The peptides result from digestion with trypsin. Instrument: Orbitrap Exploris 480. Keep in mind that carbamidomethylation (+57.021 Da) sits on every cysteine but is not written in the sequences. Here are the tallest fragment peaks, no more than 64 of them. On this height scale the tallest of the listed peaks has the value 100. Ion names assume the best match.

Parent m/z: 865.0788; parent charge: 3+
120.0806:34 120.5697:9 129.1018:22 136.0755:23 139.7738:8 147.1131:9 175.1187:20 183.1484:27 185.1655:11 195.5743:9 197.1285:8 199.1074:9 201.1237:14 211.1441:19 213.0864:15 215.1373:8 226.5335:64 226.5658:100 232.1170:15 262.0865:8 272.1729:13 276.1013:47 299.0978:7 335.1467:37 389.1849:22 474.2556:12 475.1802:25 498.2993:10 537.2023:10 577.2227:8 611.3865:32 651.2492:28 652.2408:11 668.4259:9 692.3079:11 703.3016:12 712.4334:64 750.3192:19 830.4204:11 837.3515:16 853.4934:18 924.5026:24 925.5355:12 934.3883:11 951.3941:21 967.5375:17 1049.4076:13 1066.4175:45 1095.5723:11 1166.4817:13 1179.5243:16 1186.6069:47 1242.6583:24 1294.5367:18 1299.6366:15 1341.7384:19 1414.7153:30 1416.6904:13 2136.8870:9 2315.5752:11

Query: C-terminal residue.
Arginine, written R.

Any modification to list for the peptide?
No modifications to list.

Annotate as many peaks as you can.
175.1187	y1
335.1467	y2
537.2023	y4
651.2492	y5
750.3192	y6
837.3515	y7
951.3941	y8
1066.4175	y9
1294.5367	y11
498.2993	b4
611.3865	b5
712.4334	b6
924.5026	b8
1186.6069	b10
1414.7153	b12
120.0806	b2-17^2
475.1802	int PDFD

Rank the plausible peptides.
RVELITPDFDLDIDNSVNSDCR - confident, 99%

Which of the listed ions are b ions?
b4, b5, b6, b8, b10 and b12.

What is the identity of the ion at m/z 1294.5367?
The peak at m/z 1294.5367 belongs to y11, i.e. the last 11 residues (DIDNSVNSDCR), charge 1+.